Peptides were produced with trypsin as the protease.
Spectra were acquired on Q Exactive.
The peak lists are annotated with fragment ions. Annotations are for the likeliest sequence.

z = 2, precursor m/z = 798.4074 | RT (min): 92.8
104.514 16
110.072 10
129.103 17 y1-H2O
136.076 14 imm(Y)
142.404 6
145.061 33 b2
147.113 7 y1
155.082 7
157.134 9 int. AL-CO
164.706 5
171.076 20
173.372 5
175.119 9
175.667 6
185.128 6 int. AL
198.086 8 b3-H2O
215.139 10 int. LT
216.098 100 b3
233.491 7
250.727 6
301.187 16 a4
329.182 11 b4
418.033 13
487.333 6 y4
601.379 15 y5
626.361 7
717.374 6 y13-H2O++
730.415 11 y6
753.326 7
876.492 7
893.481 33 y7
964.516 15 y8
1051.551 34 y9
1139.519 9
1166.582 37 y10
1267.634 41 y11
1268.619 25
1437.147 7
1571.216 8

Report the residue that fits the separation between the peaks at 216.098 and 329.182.
It works out to 113.084, which fits leucine or isoleucine (L/I) (residue mass 113.084).

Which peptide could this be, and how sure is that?
SGALTDSAYENAIRK
How sure: very strong
Runners-up: none

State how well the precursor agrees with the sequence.
The m/z calculates to 798.4048, so the error is +3.2 ppm.

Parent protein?
5-methyltetrahydropteroyltriglutamate--homocysteine methyltransferase (metE, Q7WKM7), residues 460 to 474.

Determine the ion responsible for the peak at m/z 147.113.
The ion observed at m/z 147.113 is y1. It represents the last residue (K), charge 1+.